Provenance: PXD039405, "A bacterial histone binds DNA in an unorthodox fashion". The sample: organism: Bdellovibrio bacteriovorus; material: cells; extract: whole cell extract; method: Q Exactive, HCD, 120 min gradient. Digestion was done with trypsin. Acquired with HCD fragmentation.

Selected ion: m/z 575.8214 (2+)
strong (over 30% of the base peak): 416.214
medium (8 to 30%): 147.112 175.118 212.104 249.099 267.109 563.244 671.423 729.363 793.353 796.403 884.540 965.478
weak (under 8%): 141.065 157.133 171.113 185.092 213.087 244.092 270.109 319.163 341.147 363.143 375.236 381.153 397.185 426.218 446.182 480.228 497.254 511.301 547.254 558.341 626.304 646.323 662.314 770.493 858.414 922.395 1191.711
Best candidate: EHNVLQAIAR
P(correct): 99%
Chemical formula: C49H83N17O15
Explained intensity: 30%
Protein's organism: Bdellovibrio bacteriovorus
Assigned peaks: 175.118 is y1+; 558.341 is y5+; 671.423 is y6+; 770.493 is y7+; 884.540 is y8+; 511.301 is y9++; 267.109 is b2+; 381.153 is b3+; 480.228 is b4+; 249.099 is b2-H2O+; 363.143 is b3-H2O+
Apparently also in the isolation window: AGTEM(+15.99)VMPGDK (2+, m/z 576.26): 147.112 is y1+; 319.163 is y3+; 416.214 is y4+; 547.254 is y5+; 646.323 is y6+